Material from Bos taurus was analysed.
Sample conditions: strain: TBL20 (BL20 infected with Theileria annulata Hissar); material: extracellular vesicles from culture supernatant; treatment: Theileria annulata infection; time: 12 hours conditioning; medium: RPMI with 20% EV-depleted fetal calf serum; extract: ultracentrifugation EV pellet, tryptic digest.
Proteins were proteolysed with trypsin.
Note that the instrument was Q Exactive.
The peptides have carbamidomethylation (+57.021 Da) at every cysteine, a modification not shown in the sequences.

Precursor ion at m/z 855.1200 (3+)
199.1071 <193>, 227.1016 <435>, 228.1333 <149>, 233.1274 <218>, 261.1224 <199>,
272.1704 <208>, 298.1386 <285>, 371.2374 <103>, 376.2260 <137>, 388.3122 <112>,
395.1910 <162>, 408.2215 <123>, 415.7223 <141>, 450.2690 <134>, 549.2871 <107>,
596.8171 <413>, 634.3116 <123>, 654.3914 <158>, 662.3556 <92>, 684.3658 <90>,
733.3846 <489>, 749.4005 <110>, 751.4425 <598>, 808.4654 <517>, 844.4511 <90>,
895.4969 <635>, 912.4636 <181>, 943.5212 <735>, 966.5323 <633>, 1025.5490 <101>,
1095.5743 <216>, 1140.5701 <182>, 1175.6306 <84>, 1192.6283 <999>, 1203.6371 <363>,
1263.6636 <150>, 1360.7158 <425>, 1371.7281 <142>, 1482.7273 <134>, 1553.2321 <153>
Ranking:
1. VPEPAPAAPLPYPAPEASGPPSVVPR: confident
Modified residues: none
Bond coverage: 13 of 25
Source protein: VPS37B subunit of ESCRT-I (VPS37B, A0A3Q1NLW9)
Protein positions: 182-207
Taxon: Bos taurus
Order not shown by the fragments: V1-A8, P9-L10, P11-Y12, P21-V23, P25-R26
Peak annotations:
199.11,internal-PE-CO
227.10,internal-PE
233.13,internal-PY-CO
261.12,internal-PY
272.17,y2
298.14,internal-EPA
371.24,y3
376.23,y7++
395.19,internal-PEPA
408.22,internal-PAPAA
450.27,internal-PAAPL
596.82,y12++
654.39,y6
733.38,b8
751.44,y7
808.47,y8
895.50,y9
943.52,b10
966.53,y10
1095.57,y11
1192.63,y12
1203.64,b12
1263.66,y13
1360.72,y14
1371.73,b14
Further peaks fit a co-eluting peptide: VQNDIDIYSLTVDSK (2+), giving b2 228.13, y5 549.29, y7 749.40, y8 912.46, y9 1025.55, y10 1140.57, y13 1482.73